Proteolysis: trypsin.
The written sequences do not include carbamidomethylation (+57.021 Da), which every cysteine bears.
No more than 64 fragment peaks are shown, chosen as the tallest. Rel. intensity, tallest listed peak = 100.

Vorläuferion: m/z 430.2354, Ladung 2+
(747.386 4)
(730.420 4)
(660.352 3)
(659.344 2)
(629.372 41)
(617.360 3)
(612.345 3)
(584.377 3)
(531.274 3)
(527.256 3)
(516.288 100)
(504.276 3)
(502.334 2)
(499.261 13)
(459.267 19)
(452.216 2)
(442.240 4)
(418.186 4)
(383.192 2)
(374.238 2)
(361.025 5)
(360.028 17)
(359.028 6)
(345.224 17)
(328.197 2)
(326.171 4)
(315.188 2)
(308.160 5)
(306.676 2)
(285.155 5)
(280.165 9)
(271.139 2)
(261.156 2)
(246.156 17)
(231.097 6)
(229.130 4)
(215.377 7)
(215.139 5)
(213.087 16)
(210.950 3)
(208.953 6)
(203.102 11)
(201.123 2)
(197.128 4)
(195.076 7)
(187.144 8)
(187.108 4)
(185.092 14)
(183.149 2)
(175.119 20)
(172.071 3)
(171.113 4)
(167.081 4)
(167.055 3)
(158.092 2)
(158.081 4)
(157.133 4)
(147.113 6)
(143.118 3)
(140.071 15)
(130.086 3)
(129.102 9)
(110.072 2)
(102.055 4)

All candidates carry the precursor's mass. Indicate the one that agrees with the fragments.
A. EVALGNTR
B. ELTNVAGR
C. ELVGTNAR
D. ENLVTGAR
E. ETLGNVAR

ETLGNVAR, candidate E. Ion types: b and y; matched: 2 for A, 3 for B, 3 for C, 3 for D and 9 for E.

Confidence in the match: 99%
Labelled peaks: 175.119 [y1 +R] | 246.156 [y2 +A] | 345.224 [y3 +V] | 459.267 [y4 +N] | 516.288 [y5 +G] | 629.372 [y6 +L] | 315.188 [y6++] | 730.420 [y7 +T] | 231.097 [b2 +ET] | 158.092 [y1-NH3] | 229.130 [y2-NH3] | 328.197 [y3-NH3] | 442.240 [y4-NH3] | 499.261 [y5-NH3] | 612.345 [y6-NH3] | 306.676 [y6-NH3++] | 213.087 [b2-H2O] | 326.171 [b3-H2O] | 383.192 [b4-H2O] | 102.055 [a1] | 203.102 [a2] | 143.118 [int(LG-CO)] | 171.113 [int(LG)] | 172.071 [int(GN)] | 187.144 [int(TL-CO)] | 197.128 [int(TL-H2O)] | 215.139 [int(TL)] | 271.139 [int(GNV)] | 285.155 [int(LGN)]